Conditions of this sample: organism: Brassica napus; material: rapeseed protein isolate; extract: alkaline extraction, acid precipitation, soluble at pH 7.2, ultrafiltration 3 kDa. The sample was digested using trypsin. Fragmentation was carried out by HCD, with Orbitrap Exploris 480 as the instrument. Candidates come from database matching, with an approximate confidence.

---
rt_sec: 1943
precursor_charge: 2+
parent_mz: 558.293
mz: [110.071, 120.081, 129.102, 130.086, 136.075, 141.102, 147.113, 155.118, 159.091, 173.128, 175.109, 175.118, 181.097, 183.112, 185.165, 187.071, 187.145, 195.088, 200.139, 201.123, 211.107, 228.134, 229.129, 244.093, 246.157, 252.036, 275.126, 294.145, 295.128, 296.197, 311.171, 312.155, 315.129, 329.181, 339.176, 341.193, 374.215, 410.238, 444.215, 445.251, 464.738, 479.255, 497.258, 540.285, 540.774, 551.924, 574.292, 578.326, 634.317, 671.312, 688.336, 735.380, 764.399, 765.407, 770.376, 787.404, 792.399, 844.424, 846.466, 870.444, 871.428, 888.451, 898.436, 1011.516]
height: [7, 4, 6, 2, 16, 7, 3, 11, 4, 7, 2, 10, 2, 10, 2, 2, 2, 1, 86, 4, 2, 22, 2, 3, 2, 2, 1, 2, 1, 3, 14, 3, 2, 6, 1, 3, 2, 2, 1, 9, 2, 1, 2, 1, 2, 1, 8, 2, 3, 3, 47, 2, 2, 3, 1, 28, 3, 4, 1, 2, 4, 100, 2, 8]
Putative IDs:
#1 NITVNEAQAR, probability 99%
Mods: none
Intensity explained: 75%
Order taken from the database: N1-I2
Peak annotations: 888.451 (y8) | 200.139 (a2) | 688.336 (y6) | 787.404 (y7) | 228.134 (b2) | 311.171 (b3-H2O) | 183.112 (int TV-H2O) | 175.118 (y1) | 445.251 (y4) | 574.292 (y5) | 173.128 (int TV-CO) | 329.181 (b3) | 871.428 (y8-NH3) | 201.123 (int TV) | 671.312 (y6-NH3) | 244.093 (int NE) | 312.155 (b3-NH3) | 246.157 (y2) | 211.107 (b2-NH3) | 315.129 (int NEA) | 374.215 (y3) | 410.238 (b4-H2O) | 229.129 (y2-NH3) | 770.376 (y7-NH3)